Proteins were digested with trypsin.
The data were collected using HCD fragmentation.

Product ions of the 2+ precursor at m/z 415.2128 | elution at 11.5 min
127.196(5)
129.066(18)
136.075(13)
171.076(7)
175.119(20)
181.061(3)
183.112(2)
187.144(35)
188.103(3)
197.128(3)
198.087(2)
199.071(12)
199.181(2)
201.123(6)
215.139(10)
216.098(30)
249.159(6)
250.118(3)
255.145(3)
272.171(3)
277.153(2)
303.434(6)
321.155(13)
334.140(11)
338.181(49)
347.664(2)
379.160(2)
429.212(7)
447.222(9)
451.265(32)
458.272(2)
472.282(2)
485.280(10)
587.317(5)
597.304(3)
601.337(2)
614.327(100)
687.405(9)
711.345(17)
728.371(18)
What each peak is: 175.119 = y1 +R; 272.171 = y2 +P; 485.280 = y4 +NV; 614.327 = y5 +E; 216.098 = b2 +QS; 255.145 = y2-NH3; 597.304 = y5-NH3; 198.087 = b2-H2O; 199.071 = b2-NH3; 188.103 = a2
Top hit: QSENVPR
Confidence in the match: high, 90%
Modifications: none | Chemical formula: C33H56N12O13 | Error: +2.5 ppm | Bonds covered: 4 of 6 | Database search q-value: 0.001 | Neutral mass: 828.411 Da | Residues whose order the peaks leave open: Q1-S2, N4-V5